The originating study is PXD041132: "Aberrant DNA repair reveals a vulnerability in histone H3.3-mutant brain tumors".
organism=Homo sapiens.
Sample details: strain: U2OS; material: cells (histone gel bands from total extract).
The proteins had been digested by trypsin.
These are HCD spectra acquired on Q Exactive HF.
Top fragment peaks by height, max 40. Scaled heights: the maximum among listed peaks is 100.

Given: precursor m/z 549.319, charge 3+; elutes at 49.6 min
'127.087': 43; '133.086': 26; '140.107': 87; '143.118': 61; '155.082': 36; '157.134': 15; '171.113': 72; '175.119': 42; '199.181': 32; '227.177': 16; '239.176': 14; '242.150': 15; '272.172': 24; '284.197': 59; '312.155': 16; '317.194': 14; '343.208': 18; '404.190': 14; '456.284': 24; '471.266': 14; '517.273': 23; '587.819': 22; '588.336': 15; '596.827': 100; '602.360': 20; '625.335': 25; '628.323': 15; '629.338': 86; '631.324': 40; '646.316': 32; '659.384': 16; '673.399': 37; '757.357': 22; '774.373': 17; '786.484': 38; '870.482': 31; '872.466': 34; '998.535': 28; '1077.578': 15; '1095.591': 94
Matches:
1. AVLLGPPGAGK(prop)GTQAPR, 0.85
Molecular formula: C73H124N22O21 | Matched intensity: 63% | Organism: Homo sapiens | Stretches of unproven order: A1-V2, G8-A9, G10-K11, G12-T13
Assigned peaks: {"596.827": "y12^2", "1095.591": "y11", "629.338": "y6", "171.113": "b2", "143.118": "a2", "284.197": "b3", "127.087": "int GP-28", "175.119": "y1", "155.082": "int GP", "199.181": "int LL-28", "870.482": "y8", "998.535": "y10", "625.335": "y13^2", "272.172": "y2", "587.819": "y12-18^2", "343.208": "y3", "227.177": "int LL", "588.336": "b13^2", "242.150": "int GK(prop)", "1077.578": "y11-18", "471.266": "y4"}